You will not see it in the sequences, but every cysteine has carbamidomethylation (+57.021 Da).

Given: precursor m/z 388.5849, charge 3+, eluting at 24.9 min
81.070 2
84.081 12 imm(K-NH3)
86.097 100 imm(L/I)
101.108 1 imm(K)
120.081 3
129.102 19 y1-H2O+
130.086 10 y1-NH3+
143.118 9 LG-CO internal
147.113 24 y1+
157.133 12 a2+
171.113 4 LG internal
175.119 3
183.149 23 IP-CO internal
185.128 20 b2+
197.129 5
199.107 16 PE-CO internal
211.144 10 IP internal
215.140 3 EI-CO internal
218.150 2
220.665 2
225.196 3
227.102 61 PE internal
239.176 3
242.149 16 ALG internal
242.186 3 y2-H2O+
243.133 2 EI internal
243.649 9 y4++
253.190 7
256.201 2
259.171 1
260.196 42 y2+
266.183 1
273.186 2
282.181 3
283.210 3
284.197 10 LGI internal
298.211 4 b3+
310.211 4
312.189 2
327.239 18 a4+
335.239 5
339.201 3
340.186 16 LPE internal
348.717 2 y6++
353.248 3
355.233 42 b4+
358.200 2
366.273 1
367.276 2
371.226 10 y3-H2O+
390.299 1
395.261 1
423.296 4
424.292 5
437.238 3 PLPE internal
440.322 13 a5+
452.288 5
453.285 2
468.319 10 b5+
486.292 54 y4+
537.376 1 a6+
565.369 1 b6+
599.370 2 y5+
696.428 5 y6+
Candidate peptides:
* IALGIPLPEIK, confident, 99%
Calculated mass: 1162.7325 Da; Mass error: +0.3 ppm; Explained intensity: 87%; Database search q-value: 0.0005; From protein: Carbamoyl-phosphate synthase [ammonia], mitochondrial (Cps1, Q8C196); Residues: 741-751; Residues the ladder does not order: I1-A2, P8-E9

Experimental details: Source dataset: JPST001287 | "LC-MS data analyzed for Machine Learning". The sample derives from Mus musculus. Liver homogenized in phase-transfer surfactant, reduced (TCEP), alkylated (iodoacetamide), digested with trypsin and Lys-C, StageTip C18 desalted; optional light/heavy dimethyl labelling; nanoLC (EASY-nLC 1000, C18) with Q Exactive MS/MS. The sample: strain: C57BL/6; material: liver; health: healthy adult male; extract: tryptic and Lys-C peptides. Proteolysis was carried out with trypsin. Acquisition instrument: Q Exactive.